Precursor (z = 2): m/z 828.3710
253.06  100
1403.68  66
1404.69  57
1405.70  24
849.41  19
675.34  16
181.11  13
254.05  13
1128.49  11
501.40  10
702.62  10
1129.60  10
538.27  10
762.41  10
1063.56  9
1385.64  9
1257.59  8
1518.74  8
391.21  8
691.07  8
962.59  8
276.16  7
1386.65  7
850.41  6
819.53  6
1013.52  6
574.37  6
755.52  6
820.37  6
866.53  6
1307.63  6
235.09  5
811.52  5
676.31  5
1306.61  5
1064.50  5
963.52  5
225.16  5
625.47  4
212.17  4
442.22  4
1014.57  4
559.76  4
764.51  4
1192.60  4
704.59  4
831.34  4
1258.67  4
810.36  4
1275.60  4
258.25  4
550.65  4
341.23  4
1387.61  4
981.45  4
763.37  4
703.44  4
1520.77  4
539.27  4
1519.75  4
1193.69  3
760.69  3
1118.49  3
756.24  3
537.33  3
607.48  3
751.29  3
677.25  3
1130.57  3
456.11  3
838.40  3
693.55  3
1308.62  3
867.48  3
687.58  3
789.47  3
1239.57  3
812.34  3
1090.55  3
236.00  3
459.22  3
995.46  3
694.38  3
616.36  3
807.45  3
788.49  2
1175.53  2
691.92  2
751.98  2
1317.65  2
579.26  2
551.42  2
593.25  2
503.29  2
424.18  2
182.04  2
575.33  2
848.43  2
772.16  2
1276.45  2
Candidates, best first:
  HDPNETISSHFDEK: 99%
Theoretical neutral mass: 1654.7223 Da
Precursor mass error: +3.1 ppm
Intensity explained: 56%
Residues whose order the peaks leave open: T6-I7, E13-K14
Ions assigned: b_2 253.06, y_12 1403.68, y_12 iso1 1404.69, y_7 849.41, y_5 675.34, y_12^2 702.62, y_4 538.27, y_6 762.41, y_9 1063.56, y_12-18 1385.64, y_13 1518.74, y_3 391.21, y_2 276.16, y_7 iso1 850.41, b_2-18 235.09, y_11 1306.61, y_9 iso1 1064.50, a_2 225.16, y_10 1192.60, y_7-18 831.34, y_2-18 258.25, b_9 981.45, y_6 iso1 763.37, y_4 iso1 539.27, y_13 iso1 1519.75, y_10 iso1 1193.69, b_10 1118.49, b_7-18 789.47, a_10 1090.55, b_7 807.45, y_10-17 1175.53, b_5 593.25

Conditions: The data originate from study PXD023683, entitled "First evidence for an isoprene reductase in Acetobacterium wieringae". Sample conditions: organism: enrichment culture (Acetobacterium wieringae and Comamonas sp.); material: cells; medium: H2/bicarbonate minimal medium; treatment: isoprene; time: 10 days. Protease used: trypsin. The mass spectrometer used was Orbitrap Fusion Lumos, with HCD as the fragmentation method. Fragments were measured at unit resolution, so match them within 0.5 m/z.